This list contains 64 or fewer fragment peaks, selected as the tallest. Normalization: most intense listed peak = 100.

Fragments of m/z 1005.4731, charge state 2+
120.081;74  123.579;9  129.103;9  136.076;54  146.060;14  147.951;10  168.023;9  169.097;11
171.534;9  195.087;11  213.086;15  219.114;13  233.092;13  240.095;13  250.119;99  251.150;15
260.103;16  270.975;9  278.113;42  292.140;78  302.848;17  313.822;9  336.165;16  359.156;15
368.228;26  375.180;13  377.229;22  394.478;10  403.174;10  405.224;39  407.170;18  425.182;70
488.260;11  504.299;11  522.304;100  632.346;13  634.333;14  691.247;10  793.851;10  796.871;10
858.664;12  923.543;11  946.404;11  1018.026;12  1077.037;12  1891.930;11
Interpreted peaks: 368.228 is y3 +HIV | 522.304 is y5 +PG | 278.113 is b2 +NY | 425.182 is b3 +F | 260.103 is b2-H2O | 407.170 is b3-H2O | 250.119 is a2 | 195.087 is internal GH | 219.114 is internal FA | 251.150 is internal HI | 292.140 is internal PGH | 359.156 is internal TEQ | 405.224 is internal PGHI | 120.081 is F immonium | 136.076 is Y immonium
Proposed peptides:
  NYFAETEQVMFQPGHIV (leaning)
Neutral mass: 2008.932 Da

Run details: Recorded for this sample: material: conidial surface peptides (trypsin shaving); medium: potato dextrose agar. The sample was digested using trypsin. Data were collected on Q Exactive HF.